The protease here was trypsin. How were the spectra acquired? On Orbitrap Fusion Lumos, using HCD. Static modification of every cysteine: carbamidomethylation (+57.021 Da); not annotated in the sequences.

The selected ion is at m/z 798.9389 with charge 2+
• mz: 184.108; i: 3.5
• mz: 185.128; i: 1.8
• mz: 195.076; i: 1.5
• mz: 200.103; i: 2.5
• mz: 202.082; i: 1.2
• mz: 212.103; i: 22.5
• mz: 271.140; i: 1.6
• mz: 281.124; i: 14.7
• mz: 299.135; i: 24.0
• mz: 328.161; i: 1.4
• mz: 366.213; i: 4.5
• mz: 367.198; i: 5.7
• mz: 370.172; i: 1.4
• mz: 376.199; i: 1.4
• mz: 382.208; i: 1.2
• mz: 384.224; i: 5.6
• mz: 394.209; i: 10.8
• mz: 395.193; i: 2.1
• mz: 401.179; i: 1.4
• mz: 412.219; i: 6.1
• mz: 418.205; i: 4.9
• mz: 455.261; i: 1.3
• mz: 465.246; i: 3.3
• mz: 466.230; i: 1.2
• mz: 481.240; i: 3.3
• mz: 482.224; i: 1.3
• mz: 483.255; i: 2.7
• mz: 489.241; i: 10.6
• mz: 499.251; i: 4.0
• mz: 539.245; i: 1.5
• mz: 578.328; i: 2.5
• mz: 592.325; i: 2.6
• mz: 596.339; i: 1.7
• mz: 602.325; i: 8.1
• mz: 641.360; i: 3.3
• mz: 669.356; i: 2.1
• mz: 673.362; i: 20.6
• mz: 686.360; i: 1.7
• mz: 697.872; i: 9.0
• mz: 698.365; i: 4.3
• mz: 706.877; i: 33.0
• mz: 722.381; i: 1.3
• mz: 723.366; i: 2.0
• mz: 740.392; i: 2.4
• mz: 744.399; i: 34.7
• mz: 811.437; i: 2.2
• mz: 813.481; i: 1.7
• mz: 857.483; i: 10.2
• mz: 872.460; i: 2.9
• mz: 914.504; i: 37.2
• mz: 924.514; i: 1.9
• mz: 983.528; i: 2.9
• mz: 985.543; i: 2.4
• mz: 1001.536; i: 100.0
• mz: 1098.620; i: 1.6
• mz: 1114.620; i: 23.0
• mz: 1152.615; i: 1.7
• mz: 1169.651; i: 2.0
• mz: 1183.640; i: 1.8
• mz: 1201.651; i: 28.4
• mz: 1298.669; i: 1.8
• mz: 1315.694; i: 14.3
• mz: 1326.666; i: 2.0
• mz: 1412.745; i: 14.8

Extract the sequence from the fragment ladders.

From precursor m/z 798.9389 and charge 2+, the neutral mass comes to 1595.863 Da.

Series: y; read from: C-terminus; start: water plus a proton (19.018):
y ion 418.205: +399.187 = a gap, not read here
y ion 489.241: +71.036 = A
y ion 602.325: +113.084 = L/I
y ion 673.362: +71.037 = A
y ion 744.399: +71.037 = A
y ion 857.483: +113.084 = L/I
y ion 914.504: +57.021 = G
y ion 1001.536: +87.032 = S
y ion 1114.620: +113.084 = L/I
y ion 1201.651: +87.031 = S
y ion 1315.694: +114.043 = N
y ion 1412.745: +97.051 = P
How far from the last y ion to MH+? 184.13 = tentatively A + L/I, order unknown

b ladder as read from the N-terminus, with a proton (1.007) as the base:
b2 185.128: +184.121 = tentatively A + L/I, order unknown
b ion 483.255: +298.127 = a gap, not read here
b ion 596.339: +113.084 = L/I
b ion 740.392: +144.053 = tentatively G + S, order unknown
b ion 924.514: +184.122 = tentatively A + L/I, order unknown

Reading, N- to C-terminus: {184.121}PNSLSGLAALA{399.187} (unresolved stretches are given as masses). Each L may be isoleucine.

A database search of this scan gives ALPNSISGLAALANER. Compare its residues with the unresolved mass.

- AL: calculated 184.121, observed 184.121
- NER: calculated 399.187, observed 399.187
Total: 1595.863 Da calculated, 1595.863 Da from the precursor.

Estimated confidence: very high
Peak labels: 1001.536 [y10]; 914.504 [y9]; 744.399 [y7]; 706.877 [y14 2+]; 1201.651 [y12]; 299.135 [internal-PNS]; 1114.620 [y11]; 212.103 [internal-PN]; 673.362 [y6]; 1412.745 [y14]; 281.124 [internal-PNS-H2O]; 1315.694 [y13]; 489.241 [y4]; 857.483 [y8]; 697.872 [y14-H2O 2+]; 602.325 [y5]; 412.219 [internal-LPNS]; 418.205 [y3]; 698.365 [y14-NH3 2+]; 499.251 [internal-PNSIS]; 184.108 [internal-PN-CO]; 465.246 [b5-H2O]; 983.528 [y10-H2O]; 483.255 [b5]; 592.325 [y12-H2O 2+]; 578.328 [b6-H2O]; 740.392 [b8]; 723.366 [b8-NH3]; 924.514 [b10]; 1298.669 [y13-NH3]; 185.128 [b2]; 1183.640 [y12-H2O]; 596.339 [b6]; 401.179 [y3-NH3]; 455.261 [a5]; 722.381 [b8-H2O]; 202.082 [internal-NS]; 466.230 [b5-NH3]